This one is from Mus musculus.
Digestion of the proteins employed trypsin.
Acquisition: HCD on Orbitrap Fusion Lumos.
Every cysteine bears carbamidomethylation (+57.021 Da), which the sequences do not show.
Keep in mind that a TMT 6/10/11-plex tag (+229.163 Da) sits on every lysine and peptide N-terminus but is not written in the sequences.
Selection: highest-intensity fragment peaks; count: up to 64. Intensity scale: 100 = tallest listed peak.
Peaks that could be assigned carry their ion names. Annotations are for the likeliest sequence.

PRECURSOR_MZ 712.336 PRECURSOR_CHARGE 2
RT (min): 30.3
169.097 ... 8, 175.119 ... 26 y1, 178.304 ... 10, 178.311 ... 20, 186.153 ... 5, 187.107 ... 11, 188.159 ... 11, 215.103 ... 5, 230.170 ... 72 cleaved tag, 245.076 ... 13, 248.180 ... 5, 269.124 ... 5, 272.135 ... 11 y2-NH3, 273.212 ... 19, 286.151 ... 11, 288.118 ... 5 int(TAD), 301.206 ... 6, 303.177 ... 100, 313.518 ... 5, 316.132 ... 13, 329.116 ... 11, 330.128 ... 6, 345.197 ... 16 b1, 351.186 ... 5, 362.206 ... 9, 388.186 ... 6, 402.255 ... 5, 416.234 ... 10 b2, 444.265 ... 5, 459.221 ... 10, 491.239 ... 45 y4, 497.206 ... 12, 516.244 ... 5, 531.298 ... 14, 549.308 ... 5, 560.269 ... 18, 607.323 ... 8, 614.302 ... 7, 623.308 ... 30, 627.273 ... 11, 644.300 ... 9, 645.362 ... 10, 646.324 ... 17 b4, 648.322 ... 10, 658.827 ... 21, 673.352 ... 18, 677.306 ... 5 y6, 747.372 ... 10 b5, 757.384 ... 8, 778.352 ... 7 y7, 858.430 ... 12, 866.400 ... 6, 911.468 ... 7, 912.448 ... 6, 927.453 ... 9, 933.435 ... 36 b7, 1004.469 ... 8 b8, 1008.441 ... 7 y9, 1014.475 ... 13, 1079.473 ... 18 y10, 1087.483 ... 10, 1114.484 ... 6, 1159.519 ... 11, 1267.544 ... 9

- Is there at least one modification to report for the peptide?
  No.

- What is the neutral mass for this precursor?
  M = (m/z − 1.00728) × 2 = 1422.657 Da.

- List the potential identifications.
  DATETADAMNR
Posterior probability: 0.99
Other contenders: n/a